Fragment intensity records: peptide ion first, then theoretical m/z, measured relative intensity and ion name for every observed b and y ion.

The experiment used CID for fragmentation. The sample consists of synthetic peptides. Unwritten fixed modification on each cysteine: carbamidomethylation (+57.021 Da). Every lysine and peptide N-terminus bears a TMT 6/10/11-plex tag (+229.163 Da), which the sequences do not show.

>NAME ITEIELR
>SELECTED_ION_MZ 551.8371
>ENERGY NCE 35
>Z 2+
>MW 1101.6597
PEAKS
[175.119,70] (y1)
[288.203,709] (y2)
[343.254,70] (b1)
[444.302,30] (b2)
[530.330,180] (y4)
[573.345,180] (b3)
[659.372,20] (y5)
[686.429,120] (b4)
[760.420,130] (y6)
[815.471,999] (b5)
[928.555,110] (b6)

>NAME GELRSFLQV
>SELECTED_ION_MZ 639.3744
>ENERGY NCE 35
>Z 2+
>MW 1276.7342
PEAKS
[246.145,30] (y2)
[287.192,30] (b1)
[343.213,110] (b4++)
[359.229,10] (y3)
[386.729,80] (b5++)
[416.234,410] (b2)
[460.264,100] (b6++)
[506.297,30] (y4)
[516.806,270] (b7++)
[529.318,70] (b3)
[580.835,999] (b8++)
[593.329,20] (y5)
[685.419,50] (b4)
[749.430,40] (y6)
[772.451,20] (b5)
[862.515,490] (y7)
[919.520,40] (b6)
[991.557,40] (y8)
[1032.604,150] (b7)
[1160.662,20] (b8)

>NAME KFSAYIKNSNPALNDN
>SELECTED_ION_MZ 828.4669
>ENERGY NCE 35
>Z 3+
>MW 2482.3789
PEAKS
[362.131,20] (y3)
[367.752,10] (b2++)
[411.268,20] (b3++)
[446.786,20] (b4++)
[475.215,20] (y4)
[528.318,80] (b5++)
[584.860,70] (b6++)
[587.428,30] (b1)
[643.305,170] (y6)
[658.344,10] (y10++)
[714.886,20] (y11++)
[734.497,20] (b2)
[757.348,30] (y7)
[763.489,190] (b7++)
[796.418,20] (y12++)
[820.511,50] (b8++)
[864.027,120] (b9++)
[892.566,20] (b4)
[921.048,999] (b10++)
[958.422,20] (y9)
[969.574,40] (b11++)
[1005.093,500] (b12++)
[1055.629,30] (b5)
[1061.635,500] (b13++)
[1118.656,80] (b14++)
[1168.713,20] (b6)
[1315.680,20] (y10)

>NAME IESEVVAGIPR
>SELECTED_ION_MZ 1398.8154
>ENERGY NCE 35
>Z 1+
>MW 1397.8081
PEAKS
[442.277,20] (y4)
[472.297,60] (b2)
[513.314,30] (y5)
[559.329,40] (b3)
[612.383,20] (y6)
[688.371,350] (b4)
[711.451,220] (y7)
[787.440,480] (b5)
[840.494,30] (y8)
[886.508,480] (b6)
[927.526,519] (y9)
[957.545,420] (b7)
[1014.567,999] (b8)
[1056.568,40] (y10)
[1127.651,609] (b9)
[1224.704,100] (b10)

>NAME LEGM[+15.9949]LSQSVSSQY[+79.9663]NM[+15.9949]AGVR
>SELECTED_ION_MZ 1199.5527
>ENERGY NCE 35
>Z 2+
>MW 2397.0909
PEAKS
[343.254,80] (b1)
[402.246,120] (y4)
[472.297,879] (b2)
[529.318,300] (b3)
[549.281,70] (y5)
[561.226,10] (y9++)
[604.742,30] (y10++)
[663.324,160] (y6)
[676.354,360] (b4)
[697.792,30] (y12++)
[761.821,90] (y13++)
[789.438,549] (b5)
[805.337,20] (y14++)
[876.470,539] (b6)
[906.354,320] (y7)
[935.397,60] (y16++)
[963.908,20] (y17++)
[1004.528,889] (b7)
[1028.429,140] (y18++)
[1034.412,110] (y8)
[1091.560,569] (b8)
[1121.445,909] (y9)
[1190.629,350] (b9)
[1208.477,749] (y10)
[1277.661,549] (b10)
[1307.545,320] (y11)
[1364.693,220] (b11)
[1394.577,999] (y12)
[1492.751,290] (b12)
[1522.636,50] (y13)
[1609.668,609] (y14)
[1722.752,260] (y15)
[1735.781,190] (b13)
[1849.824,80] (b14)
[1869.787,30] (y16)
[1926.809,420] (y17)
[1996.859,90] (b15)